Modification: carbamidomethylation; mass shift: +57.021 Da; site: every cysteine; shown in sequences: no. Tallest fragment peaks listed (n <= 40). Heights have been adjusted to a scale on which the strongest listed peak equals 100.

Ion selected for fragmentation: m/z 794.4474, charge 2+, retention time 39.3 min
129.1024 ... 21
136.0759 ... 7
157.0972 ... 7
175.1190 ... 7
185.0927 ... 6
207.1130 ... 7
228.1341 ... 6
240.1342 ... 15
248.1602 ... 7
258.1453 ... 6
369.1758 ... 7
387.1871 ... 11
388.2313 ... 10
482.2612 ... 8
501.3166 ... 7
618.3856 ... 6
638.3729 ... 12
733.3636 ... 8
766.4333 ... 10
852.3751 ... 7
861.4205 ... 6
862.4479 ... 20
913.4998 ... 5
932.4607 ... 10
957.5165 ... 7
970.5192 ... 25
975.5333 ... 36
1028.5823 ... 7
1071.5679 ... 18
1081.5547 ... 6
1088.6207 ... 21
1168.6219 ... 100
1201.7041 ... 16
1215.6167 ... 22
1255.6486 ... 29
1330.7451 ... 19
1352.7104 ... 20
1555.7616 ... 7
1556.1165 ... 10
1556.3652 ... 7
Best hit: EKELLIEDLKETK
Reliability: 0.99
Elemental formula: C70H122N16O25 | Calculated monoisotopic mass: 1586.8767 Da | Matched intensity: 40% | Bonds covered: 7 of 12 | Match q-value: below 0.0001 | Observed mass: 1586.880 Da
Marked peaks:
129.1024 ... 21 [y1-H2O]
136.0759 ... 7 [n/a]
157.0972 ... 7 [n/a]
175.1190 ... 7 [n/a]
185.0927 ... 6 [n/a]
207.1130 ... 7 [n/a]
228.1341 ... 6 [n/a]
240.1342 ... 15 [b2-H2O]
248.1602 ... 7 [y2]
258.1453 ... 6 [b2]
369.1758 ... 7 [b3-H2O]
387.1871 ... 11 [b3]
388.2313 ... 10 [n/a]
482.2612 ... 8 [b4-H2O]
501.3166 ... 7 [n/a]
618.3856 ... 6 [y5]
638.3729 ... 12 [n/a]
733.3636 ... 8 [n/a]
766.4333 ... 10 [n/a]
852.3751 ... 7 [n/a]
861.4205 ... 6 [n/a]
862.4479 ... 20 [y7]
913.4998 ... 5 [n/a]
932.4607 ... 10 [n/a]
957.5165 ... 7 [y8-H2O]
970.5192 ... 25 [b8]
975.5333 ... 36 [y8]
1028.5823 ... 7 [n/a]
1071.5679 ... 18 [n/a]
1081.5547 ... 6 [n/a]
1088.6207 ... 21 [y9]
1168.6219 ... 100 [n/a]
1201.7041 ... 16 [y10]
1215.6167 ... 22 [n/a]
1255.6486 ... 29 [n/a]
1330.7451 ... 19 [y11]
1352.7104 ... 20 [n/a]
1555.7616 ... 7 [n/a]
1556.1165 ... 10 [n/a]
1556.3652 ... 7 [n/a]
Probable second peptide in the scan: YAPSPTGFQHIGGVR (2+, m/z 793.91): y1 175.1190, y4 388.2313, y5 501.3166, y6 638.3729, y7 766.4333, y8 913.4998, y10 1071.5679, y11 1168.6219, y12 1255.6486, y13 1352.7104

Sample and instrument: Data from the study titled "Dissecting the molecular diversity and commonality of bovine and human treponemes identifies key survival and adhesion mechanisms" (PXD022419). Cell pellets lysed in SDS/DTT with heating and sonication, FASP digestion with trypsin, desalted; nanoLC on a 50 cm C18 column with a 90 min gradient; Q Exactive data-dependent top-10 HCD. Sample conditions: organism: Treponema phagedenis; material: cell pellet. The sample was digested using trypsin. Instrument: Q Exactive.